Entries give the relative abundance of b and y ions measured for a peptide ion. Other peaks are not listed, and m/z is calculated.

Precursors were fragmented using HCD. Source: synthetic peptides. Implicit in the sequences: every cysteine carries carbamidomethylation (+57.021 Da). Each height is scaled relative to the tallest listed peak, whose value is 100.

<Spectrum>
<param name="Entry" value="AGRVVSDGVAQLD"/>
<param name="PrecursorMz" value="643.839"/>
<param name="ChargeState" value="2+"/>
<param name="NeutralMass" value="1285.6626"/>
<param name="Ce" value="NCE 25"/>
<mz>134.04 247.13 285.17 371.70 375.19 384.24 421.23 446.22 456.75 483.30 520.78 570.34 577.32 602.31 685.36 717.34 742.38 804.37 841.45 912.49 1040.55</mz>
<relInt>7 67 2 4 18 3 33 18 50 25 100 6 49 2 12 1 12 5 76 58 89</relInt>
<assignment>"y1" "y2" "b3" "b8^2" "y3" "b4" "b9^2" "y4" "b10^2" "b5" "b11^2" "b6" "b12^2" "y6" "b7" "y7" "b8" "y8" "b9" "b10" "b11"</assignment>
</Spectrum>

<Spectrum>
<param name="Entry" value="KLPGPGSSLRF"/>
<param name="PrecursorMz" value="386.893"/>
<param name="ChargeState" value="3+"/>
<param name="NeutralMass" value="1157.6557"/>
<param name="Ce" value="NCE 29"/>
<mz>166.09 242.19 247.16 261.66 275.67 319.19 322.19 339.24 382.21 396.26 410.72 435.27 459.25 497.30 522.30 550.33 609.34 637.37 666.36 763.41 820.43</mz>
<relInt>6 15 3 6 5 1 14 2 30 100 4 37 26 2 57 11 46 4 78 5 9</relInt>
<assignment>"y1" "b2" "b5^2" "y4^2" "b6^2" "b7^2" "y2" "b3" "y7^2" "b4" "y8^2" "y3" "y9^2" "b10^2" "y4" "b6" "y5" "b7" "y6" "y7" "y8"</assignment>
</Spectrum>

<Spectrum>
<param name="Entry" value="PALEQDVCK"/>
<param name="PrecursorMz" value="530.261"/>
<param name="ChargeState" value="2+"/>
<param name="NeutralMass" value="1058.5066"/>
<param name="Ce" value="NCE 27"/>
<mz>147.11 169.10 282.18 307.14 406.21 411.22 446.22 481.73 521.24 539.28 649.30 654.31 753.38 778.34 891.42 913.41 962.46</mz>
<relInt>9 72 21 29 17 14 4 1 15 4 24 18 7 49 100 4 70</relInt>
<assignment>"y1" "b2" "b3" "y2" "y3" "b4" "y7^2" "y8^2" "y4" "b5" "y5" "b6" "b7" "y6" "y7" "b8" "y8"</assignment>
</Spectrum>

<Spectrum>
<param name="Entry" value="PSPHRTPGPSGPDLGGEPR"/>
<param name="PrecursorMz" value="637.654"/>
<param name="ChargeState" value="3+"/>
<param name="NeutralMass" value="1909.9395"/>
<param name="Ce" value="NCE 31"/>
<mz>175.12 185.09 272.17 415.72 420.71 449.22 458.24 515.26 536.27 541.27 618.30 628.34 642.31 676.35 743.37 746.88 815.41 820.39 830.43 840.42 863.93 897.44 907.45 984.47</mz>
<relInt>12 23 54 7 16 5 7 29 5 15 14 35 14 7 11 27 29 17 6 16 100 15 31 12</relInt>
<assignment>"y1" "b2" "y2" "b8^2" "y8^2" "y9^2" "y4" "y5" "b11^2" "y11^2" "y13^2" "y6" "b13^2" "b6" "y7" "y15^2" "y16^2" "b17^2" "b8" "y8" "y17^2" "y9" "y18^2" "y10"</assignment>
</Spectrum>

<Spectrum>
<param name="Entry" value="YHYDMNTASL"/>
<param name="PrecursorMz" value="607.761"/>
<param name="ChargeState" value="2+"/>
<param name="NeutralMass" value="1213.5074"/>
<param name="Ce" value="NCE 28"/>
<mz>110.07 132.10 219.13 301.13 412.66 463.18 464.19 579.22 710.26 824.30 925.35 996.39 1083.42</mz>
<relInt>6 32 100 27 8 16 10 15 20 30 37 45 14</relInt>
<assignment>"imm(H)" "y1" "y2" "b2" "b6^2" "b7^2" "b3" "b4" "b5" "b6" "b7" "b8" "b9"</assignment>
</Spectrum>

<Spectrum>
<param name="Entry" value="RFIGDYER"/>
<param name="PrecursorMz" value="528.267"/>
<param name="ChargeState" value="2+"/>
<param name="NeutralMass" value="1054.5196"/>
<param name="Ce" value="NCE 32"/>
<mz>175.12 304.18 417.26 467.22 474.28 582.25 589.31 639.27 752.36 881.42 899.43</mz>
<relInt>67 4 5 92 4 2 100 10 28 25 24</relInt>
<assignment>"y1" "b2" "b3" "y3" "b4" "y4" "b5" "y5" "y6" "b7" "y7"</assignment>
</Spectrum>

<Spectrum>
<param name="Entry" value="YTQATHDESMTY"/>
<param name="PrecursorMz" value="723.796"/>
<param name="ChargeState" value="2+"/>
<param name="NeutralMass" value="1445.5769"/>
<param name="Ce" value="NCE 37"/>
<mz>182.08 265.12 283.13 393.18 464.21 473.70 492.19 517.21 565.26 642.26 702.32 817.35 882.33 946.39 983.38 1033.42 1164.46</mz>
<relInt>100 29 66 13 8 1 1 2 4 2 10 28 6 25 4 30 4</relInt>
<assignment>"y1" "b2" "y2" "b3" "b4" "b8^2" "y8^2" "b9^2" "b5" "y11^2" "b6" "b7" "y7" "b8" "y8" "b9" "b10"</assignment>
</Spectrum>

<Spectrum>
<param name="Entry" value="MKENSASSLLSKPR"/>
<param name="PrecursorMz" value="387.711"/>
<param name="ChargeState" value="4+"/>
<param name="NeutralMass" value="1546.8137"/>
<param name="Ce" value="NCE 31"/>
<mz>175.12 244.15 260.14 272.17 295.63 300.70 357.24 389.19 400.27 400.75 444.27 472.93 479.79 487.30 503.23 523.30 580.33 590.26 600.38 713.47 800.50 887.53</mz>
<relInt>9 4 2 24 1 15 14 2 14 14 37 3 8 100 1 2 1 4 65 13 5 3</relInt>
<assignment>"y1" "y4^2" "b2" "y2" "b5^2" "y5^2" "y6^2" "b3" "y3" "y7^2" "y8^2" "y13^3" "y9^2" "y4" "b4" "y10^2" "y11^2" "b5" "y5" "y6" "y7" "y8"</assignment>
</Spectrum>

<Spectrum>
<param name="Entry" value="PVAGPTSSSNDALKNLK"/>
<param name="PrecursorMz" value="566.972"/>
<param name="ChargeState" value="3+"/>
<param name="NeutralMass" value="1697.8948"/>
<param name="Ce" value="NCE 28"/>
<mz>147.11 197.13 260.20 268.17 325.19 343.73 374.24 401.25 458.27 501.78 502.33 523.29 545.30 588.81 610.32 615.42 639.34 686.46 687.86 716.38 720.36 751.89 784.38 801.43 915.53 1002.56 1013.45 1089.59 1176.62 1277.67</mz>
<relInt>3 27 2 10 5 3 5 1 2 2 5 2 2 4 2 4 2 5 26 34 1 100 1 17 4 4 2 5 4 1</relInt>
<assignment>"y1" "b2" "y2" "b3" "b4" "y6^2" "y3" "y7^2" "y8^2" "y9^2" "y4" "b6" "y10^2" "y11^2" "b7" "y5" "y12^2" "y6" "y13^2" "y14^2" "b15^2" "y15^2" "b9" "y16^2" "y8" "y9" "b11" "y10" "y11" "y12"</assignment>
</Spectrum>